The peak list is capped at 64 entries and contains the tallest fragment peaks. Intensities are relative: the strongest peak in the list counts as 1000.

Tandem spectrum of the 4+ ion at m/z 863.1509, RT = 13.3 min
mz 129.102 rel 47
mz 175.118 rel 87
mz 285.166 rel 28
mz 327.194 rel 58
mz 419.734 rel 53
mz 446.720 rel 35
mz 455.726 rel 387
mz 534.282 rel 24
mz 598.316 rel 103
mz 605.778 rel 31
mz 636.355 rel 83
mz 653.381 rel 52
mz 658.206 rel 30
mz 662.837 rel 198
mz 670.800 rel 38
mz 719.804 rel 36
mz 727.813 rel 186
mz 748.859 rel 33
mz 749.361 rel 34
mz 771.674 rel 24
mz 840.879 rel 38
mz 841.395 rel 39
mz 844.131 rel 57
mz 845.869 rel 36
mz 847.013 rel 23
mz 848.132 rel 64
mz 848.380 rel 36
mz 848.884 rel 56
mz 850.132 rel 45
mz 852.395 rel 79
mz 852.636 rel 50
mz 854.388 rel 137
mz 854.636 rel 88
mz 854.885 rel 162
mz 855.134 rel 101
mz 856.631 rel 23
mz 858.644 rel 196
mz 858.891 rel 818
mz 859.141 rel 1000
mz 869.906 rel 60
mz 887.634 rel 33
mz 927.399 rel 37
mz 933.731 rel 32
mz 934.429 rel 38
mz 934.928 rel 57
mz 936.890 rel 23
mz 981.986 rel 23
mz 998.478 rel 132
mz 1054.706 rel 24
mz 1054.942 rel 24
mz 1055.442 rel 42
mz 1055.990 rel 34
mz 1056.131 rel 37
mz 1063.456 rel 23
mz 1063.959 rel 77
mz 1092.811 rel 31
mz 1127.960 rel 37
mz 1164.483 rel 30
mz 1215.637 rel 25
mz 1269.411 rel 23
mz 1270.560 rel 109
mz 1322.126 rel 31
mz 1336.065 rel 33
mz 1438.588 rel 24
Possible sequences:
1) QRQPREDGNEEDKENQGDETQGQQPPQRR | good, 90%
Formula: C135H217N51O56 | Monoisotopic mass: 3448.5700 Da | Precursor error: +1.3 ppm | From protein: Y-box-binding protein 1 (YBX1, P67809) | Residues: 252-280 | Order not shown by the fragments: Q1-R2, Q3-D7, G8-E10, N15-Q16, G17-D18, T20-Q24, P25-R28
Fragment annotation: 175.118 = y1; 285.166 = b2; 327.194 = y5^2; 446.720 = b7-H2O^2; 455.726 = b7^2; 598.316 = y10^2; 605.778 = b10^2; 636.355 = y5-NH3; 653.381 = y5; 662.837 = y11^2; 727.813 = b12^2; 748.859 = y13^2; 749.361 = y13^2+i; 858.644 = parent-H2O^4; 858.891 = parent-NH3^4; 859.141 = parent-NH3^4+i; 869.906 = y15^2; 934.429 = y16^2; 934.928 = y16^2+i; 998.478 = y17^2; 1054.942 = b18-NH3^2; 1055.442 = b18-NH3^2+i; 1055.990 = y18^2; 1063.456 = b18^2; 1270.560 = y22^2

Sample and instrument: organism=Homo sapiens. Conditions of this sample: clinical group: histologically normal; time: fetal; material: testis; extract: basic reversed-phase peptide fractionation; method: basic reversed-phase fractionation, LTQ Orbitrap Elite; fraction: 17. Protease: trypsin. The method of fragmentation was HCD.